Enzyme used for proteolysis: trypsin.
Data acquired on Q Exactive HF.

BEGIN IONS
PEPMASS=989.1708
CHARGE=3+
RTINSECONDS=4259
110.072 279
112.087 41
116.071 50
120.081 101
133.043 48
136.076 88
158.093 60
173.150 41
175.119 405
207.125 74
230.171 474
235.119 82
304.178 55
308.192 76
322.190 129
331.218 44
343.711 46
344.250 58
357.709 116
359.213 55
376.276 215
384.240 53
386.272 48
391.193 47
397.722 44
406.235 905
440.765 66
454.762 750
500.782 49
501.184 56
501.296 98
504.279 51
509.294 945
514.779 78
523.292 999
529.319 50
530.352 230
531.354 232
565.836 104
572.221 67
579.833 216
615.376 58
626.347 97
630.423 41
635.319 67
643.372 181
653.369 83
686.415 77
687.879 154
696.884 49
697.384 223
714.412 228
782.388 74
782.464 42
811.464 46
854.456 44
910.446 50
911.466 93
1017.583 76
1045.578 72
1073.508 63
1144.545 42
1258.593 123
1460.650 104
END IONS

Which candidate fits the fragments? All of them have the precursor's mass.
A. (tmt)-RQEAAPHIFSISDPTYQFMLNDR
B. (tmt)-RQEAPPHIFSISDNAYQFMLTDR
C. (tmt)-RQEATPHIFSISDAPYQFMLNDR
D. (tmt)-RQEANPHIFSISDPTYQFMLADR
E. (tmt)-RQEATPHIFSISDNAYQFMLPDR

B, peptide (tmt)-RQEAPPHIFSISDNAYQFMLTDR. Matching the b and y ions to the spectrum gives 6 for A, 24 for B, 6 for C, 8 for D and 6 for E.

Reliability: secure, 99%
Peaks accounted for: 175.119 is y1 | 391.193 is y3 | 504.279 is y4 | 635.319 is y5 | 782.388 is y6 | 910.446 is y7 | 1073.508 is y8 | 1144.545 is y9 | 1258.593 is y10 | 1460.650 is y12 | 386.272 is b1 | 643.372 is b3 | 322.190 is b3^2 | 714.412 is b4 | 357.709 is b4^2 | 811.464 is b5 | 406.235 is b5^2 | 454.762 is b6^2 | 1045.578 is b7 | 523.292 is b7^2 | 579.833 is b8^2 | 653.369 is b9^2 | 696.884 is b10^2 | 854.456 is b13^2 | 158.093 is y1-NH3 | 626.347 is b3-NH3 | 697.384 is b4-NH3 | 397.722 is b5-NH3^2 | 514.779 is b7-NH3^2 | 687.879 is b10-H2O^2 | 615.376 is a3 | 686.415 is a4 | 1017.583 is a7 | 207.125 is int(PH-CO) | 235.119 is int(PH) | 110.072 is immonium H | 112.087 is immonium R-NH3 | 120.081 is immonium F | 136.076 is immonium Y | 230.171 is tag ion